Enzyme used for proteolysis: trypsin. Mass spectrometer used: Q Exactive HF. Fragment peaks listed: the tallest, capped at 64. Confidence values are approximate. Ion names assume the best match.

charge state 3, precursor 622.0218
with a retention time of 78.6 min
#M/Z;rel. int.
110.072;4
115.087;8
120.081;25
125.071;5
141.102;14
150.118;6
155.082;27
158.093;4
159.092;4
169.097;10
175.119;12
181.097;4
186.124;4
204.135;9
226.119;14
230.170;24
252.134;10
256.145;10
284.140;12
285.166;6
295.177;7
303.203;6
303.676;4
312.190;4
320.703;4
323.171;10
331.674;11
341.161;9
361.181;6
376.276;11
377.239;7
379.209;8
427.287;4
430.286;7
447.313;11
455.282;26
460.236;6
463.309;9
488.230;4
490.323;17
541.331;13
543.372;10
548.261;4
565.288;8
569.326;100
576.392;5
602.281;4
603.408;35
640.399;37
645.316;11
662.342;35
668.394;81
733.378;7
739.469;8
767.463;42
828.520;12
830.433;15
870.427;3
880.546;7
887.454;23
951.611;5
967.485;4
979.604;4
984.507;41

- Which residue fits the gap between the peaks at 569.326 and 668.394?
  Peak-to-peak difference 99.068; matches valine (V), residue mass 99.068.

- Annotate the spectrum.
  y_1 +R (175.12), y_3 +GF (379.21), y_4 +W (565.29), y_5 +P (662.34), y_5++ (331.67), y_6 +A (733.38), y_7 +P (830.43), y_8 +G (887.45), y_9 +P (984.51), b_2 +(+229.16)-PQ (455.28), b_3 +N (569.33), b_4 +V (668.39), b_5 +V (767.46), b_6 +L (880.55), y_1-NH3 (158.09), y_4-NH3 (548.26), y_5-NH3 (645.32), y_8-NH3 (870.43), y_9-NH3 (967.49), a_2 (427.29), a_3 (541.33), a_4 (640.40), a_5 (739.47), internal PA-CO (141.10), internal PG (155.08), internal PA (169.10), internal GPA (226.12), internal PGP (252.13), internal PW-CO (256.15), internal PW (284.14), internal PGPA (323.17), internal PWG (341.16), internal PWGF (488.23), imm. F (120.08), imm. W (159.09), intact tag (230.17)

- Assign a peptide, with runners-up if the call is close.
  (+229.16)-PQNVVLPGPAPWGFR [99%]

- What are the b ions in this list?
  b2, b3, b4, b5 and b6.

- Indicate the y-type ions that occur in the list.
  y1, y3, y4, y5, y6, y7, y8 and y9.